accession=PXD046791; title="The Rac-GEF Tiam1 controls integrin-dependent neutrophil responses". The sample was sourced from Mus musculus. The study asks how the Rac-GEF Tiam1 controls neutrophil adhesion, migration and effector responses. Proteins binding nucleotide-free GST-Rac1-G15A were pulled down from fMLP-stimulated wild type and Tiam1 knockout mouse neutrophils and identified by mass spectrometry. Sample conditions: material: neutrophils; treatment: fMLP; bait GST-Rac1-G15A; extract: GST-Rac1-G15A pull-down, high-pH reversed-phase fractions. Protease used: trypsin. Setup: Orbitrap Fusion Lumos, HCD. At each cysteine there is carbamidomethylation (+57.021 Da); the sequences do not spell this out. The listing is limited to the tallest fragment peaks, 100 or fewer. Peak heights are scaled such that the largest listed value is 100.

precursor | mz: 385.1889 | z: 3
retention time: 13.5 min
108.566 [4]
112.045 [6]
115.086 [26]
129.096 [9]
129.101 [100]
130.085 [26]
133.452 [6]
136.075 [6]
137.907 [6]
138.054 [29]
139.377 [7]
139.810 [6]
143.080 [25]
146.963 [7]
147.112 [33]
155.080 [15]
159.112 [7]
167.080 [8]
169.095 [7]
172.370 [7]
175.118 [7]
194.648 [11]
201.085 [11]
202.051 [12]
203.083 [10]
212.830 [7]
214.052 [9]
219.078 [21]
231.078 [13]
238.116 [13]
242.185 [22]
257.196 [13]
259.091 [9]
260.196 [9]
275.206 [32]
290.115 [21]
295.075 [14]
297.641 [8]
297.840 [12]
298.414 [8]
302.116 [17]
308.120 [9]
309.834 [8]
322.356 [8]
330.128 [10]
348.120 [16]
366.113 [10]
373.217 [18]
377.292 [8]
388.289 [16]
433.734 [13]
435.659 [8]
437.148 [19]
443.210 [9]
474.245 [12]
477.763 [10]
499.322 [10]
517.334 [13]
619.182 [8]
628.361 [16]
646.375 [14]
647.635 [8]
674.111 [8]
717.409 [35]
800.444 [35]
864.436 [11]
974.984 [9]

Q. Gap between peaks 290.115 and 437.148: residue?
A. Peak-to-peak difference 147.033; matches methionine (M) with oxidation, residue mass 147.035.

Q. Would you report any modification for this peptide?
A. Yep: oxidation on M3 and oxidation on M4.

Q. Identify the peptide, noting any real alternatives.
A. AAM[+15.9949]M[+15.9949]AEELKK
Assignment confidence: 99%

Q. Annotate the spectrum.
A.
115.086 a2
129.101 y1-H2O
130.085 y1-NH3
143.080 b2
147.112 y1
194.648 y3^2+
257.196 y2-H2O
275.206 y2
290.115 b3
330.128 internal-AEE
348.120 internal-M[+15.9949]AE
366.113 internal-AM[+15.9949]M[+15.9949]
388.289 y3
437.148 b4
443.210 internal-AEEL
499.322 y4-H2O
517.334 y4
628.361 y5-H2O
646.375 y5
717.409 y6
800.444 y7-CH4SO
864.436 y7

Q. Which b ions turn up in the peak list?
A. b2, b3 and b4.

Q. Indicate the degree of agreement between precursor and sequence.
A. The error is -6.1 ppm, given a calculated m/z of 385.1912.

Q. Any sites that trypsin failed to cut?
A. 1, C-terminal to K9.

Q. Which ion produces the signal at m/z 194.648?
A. The ion observed at m/z 194.648 is y3^2+. It represents the last 3 residues (LKK), charge 2+.